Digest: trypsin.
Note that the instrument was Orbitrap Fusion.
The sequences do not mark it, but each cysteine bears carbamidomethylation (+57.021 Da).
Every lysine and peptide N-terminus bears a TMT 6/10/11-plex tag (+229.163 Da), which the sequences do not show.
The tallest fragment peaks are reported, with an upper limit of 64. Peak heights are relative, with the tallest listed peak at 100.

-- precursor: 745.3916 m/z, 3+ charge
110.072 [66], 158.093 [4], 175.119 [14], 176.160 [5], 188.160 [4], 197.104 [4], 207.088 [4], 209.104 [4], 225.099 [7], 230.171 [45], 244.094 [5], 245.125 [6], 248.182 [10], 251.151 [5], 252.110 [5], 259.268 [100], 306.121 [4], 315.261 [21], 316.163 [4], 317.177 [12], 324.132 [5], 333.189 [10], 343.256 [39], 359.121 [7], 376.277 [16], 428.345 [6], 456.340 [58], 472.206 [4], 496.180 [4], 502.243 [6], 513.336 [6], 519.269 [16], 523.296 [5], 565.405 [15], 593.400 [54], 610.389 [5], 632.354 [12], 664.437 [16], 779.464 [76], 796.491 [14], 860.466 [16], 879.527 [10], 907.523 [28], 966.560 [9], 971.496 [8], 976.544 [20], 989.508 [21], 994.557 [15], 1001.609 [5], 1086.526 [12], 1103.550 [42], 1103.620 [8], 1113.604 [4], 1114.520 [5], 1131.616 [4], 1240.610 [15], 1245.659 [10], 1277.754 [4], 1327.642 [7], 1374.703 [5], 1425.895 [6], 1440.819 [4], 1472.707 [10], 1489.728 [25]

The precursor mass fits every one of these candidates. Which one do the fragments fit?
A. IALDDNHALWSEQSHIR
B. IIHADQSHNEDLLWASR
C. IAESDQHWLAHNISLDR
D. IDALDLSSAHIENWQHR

Answer: B
For the b and y ions, the match counts are 2 for A, 20 for B, 2 for C and 2 for D.

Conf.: 0.99
Fragment matches: y1 at 175.119, y3 at 333.189, y4 at 519.269, y5 at 632.354, y7 at 860.466, y8 at 989.508, y9 at 1103.550, y10 at 1240.610, y11 at 1327.642, b1 at 343.256, b2 at 456.340, b3 at 593.400, b4 at 664.437, b5 at 779.464, b6 at 907.523, b7 at 994.557, b8 at 1131.616, b9 at 1245.659, b10 at 1374.703, b11 at 1489.728, y1-NH3 at 158.093, y2-NH3 at 245.125, y3-NH3 at 316.163, y4-NH3 at 502.243, y8-H2O at 971.496, y9-NH3 at 1086.526, b7-H2O at 976.544, b8-H2O at 1113.604, b11-NH3 at 1472.707, a1 at 315.261, a2 at 428.345, a3 at 565.405, a6 at 879.527, a7 at 966.560, a8 at 1103.620, int SH-CO at 197.104, int SH-H2O at 207.088, int HA at 209.104, int SH at 225.099, int DQ at 244.094, int IH at 251.151, int HN at 252.110, int HAD at 324.132, int NED at 359.121, int NEDL at 472.206, int HNED at 496.180, imm(H) at 110.072, whole tag at 230.171